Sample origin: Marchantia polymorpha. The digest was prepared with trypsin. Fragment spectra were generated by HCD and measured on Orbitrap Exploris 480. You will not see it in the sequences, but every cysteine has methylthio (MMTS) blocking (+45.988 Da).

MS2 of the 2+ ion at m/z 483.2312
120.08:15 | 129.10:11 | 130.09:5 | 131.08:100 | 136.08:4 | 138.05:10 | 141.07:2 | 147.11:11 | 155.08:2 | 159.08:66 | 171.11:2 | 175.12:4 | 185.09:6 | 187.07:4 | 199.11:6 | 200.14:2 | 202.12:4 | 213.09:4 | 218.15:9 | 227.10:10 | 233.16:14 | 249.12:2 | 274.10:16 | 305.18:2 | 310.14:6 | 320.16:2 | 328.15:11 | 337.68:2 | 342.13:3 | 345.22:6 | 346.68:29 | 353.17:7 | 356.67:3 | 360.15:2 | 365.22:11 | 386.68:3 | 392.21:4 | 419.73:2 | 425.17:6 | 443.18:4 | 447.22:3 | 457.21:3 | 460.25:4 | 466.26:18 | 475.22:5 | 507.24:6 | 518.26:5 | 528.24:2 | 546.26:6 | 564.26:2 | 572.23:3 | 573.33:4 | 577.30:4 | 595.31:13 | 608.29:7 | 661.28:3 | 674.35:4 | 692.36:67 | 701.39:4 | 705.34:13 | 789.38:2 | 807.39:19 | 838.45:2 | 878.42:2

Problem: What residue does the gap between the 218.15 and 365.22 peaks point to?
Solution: The distance between the peaks is 147.07, which fits the residue mass of phenylalanine (F), 147.07.

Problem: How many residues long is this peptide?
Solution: 9 residues.

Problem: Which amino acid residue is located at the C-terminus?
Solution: Residue: lysine (K).

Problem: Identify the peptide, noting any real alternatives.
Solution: SADPETFAK
Confidence: almost certain

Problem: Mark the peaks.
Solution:
y1 147.11
y2 218.15
y3 365.22
y4 466.26
y5 595.31
y6 692.36
y6++ 346.68
y7 807.39
y8 878.42
b2 159.08
b3 274.10
y1-H2O 129.10
y1-NH3 130.09
y2-H2O 200.14
y5-H2O 577.30
y6-H2O 674.35
y6-H2O++ 337.68
y7-H2O 789.38
b2-H2O 141.07
a2 131.08
int(DP-CO) 185.09
int(AD) 187.07
int(PE-CO) 199.11
int(DP) 213.09
int(PE) 227.10
int(TF) 249.12
int(PET-H2O) 310.14
int(TFA) 320.16
int(PET) 328.15
int(DPE) 342.13
int(DPET) 443.18
int(PETF) 475.22
int(PETFA) 546.26
imm. F 120.08

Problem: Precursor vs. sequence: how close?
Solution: Since the calculated m/z is 483.2324, the error works out to -2.4 ppm.